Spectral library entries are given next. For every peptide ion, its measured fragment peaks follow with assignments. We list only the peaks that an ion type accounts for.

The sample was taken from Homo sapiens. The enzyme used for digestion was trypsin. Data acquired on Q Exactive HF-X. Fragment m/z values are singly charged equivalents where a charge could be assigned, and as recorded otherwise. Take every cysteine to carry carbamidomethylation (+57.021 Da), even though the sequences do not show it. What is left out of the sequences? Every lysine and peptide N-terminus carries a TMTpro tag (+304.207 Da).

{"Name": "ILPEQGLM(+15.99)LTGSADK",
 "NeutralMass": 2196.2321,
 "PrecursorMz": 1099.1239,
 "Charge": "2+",
 "peak_list": [[305.21,24,"tag ion"],[355.16,5,"int. PEQ"],[390.30,32,"a1"],[418.30,100,"b1"],[451.32,40,"y1"],[503.39,8,"a2"],[531.38,89,"b2"],[566.35,13,"y2"],[637.39,12,"y3"],[724.42,9,"y4"],[757.48,11,"b4"],[781.44,25,"y5"],[882.49,24,"y6"],[885.54,10,"b5"],[942.56,7,"b6"],[995.57,14,"y7"],[1027.65,4,"a7"],[1055.64,11,"b7"],[1078.61,15,"y8-CH4SO"],[1138.68,7,"b8-CH4SO"],[1191.69,5,"y9-CH4SO"],[1202.68,4,"b8"],[1248.71,11,"y10-CH4SO"],[1376.77,5,"y11-CH4SO"],[1602.87,28,"y13-CH4SO"],[1666.87,8,"y13"],[1715.95,8,"y14-CH4SO"]]}
Confidence: 0.99